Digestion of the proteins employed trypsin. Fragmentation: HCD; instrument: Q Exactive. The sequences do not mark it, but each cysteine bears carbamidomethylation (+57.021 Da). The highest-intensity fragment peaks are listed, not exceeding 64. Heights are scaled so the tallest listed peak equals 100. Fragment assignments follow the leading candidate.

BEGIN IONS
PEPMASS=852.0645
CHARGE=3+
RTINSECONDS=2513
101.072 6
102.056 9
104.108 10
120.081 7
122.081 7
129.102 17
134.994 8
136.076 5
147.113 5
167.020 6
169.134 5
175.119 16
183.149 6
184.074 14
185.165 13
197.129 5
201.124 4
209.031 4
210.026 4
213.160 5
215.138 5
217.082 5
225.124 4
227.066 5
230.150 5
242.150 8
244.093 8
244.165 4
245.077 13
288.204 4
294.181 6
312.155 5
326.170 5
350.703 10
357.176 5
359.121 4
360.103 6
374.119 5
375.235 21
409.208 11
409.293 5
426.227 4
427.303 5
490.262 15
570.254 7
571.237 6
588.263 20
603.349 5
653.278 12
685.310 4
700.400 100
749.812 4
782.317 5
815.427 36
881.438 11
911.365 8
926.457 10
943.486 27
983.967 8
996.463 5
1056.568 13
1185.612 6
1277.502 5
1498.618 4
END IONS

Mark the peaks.
y1	175.119
y2	288.204
y3	375.235
y4	490.262
y5	603.349
y6	700.400
y6^2	350.703
y7	815.427
y8	943.486
y9	1056.568
y10	1185.612
y17^2	983.967
b2	230.150
b5	588.263
b6	685.310
b8	881.438
b9	996.463
b13	1498.618
b13^2	749.812
y8-17	926.457
b5-18	570.254
b5-17	571.237
internal-PV-28	169.134
internal-PV	197.129
internal-SI	201.124
internal-DE-28	217.082
internal-DE-18	227.066
internal-LQ	242.150
internal-NE	244.093
internal-DE	245.077
internal-PPV	294.181
internal-PVD	312.155
internal-DPI	326.170
internal-LQD	357.176
internal-DNE	359.121
internal-DED	360.103
internal-EDE	374.119
internal-PPVD	409.208
internal-PPVDED	653.278
imm Q	101.072
imm E	102.056

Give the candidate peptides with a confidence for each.
TKDNEPPVDEDEELQDPIDSIR
Conf.: secure

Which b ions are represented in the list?
b2, b5, b6, b8, b9 and b13.

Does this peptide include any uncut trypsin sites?
After K2; 1 in total.

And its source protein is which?
Cytochrome b-c1 complex subunit 6 (BOX15_Mlig008739g1, A0A267FHK4), residues 2 to 23; the same sequence is also encoded elsewhere (other genes: 1).

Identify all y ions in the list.
y1, y2, y3, y4, y5, y6, y7, y8, y9, y10 and y17.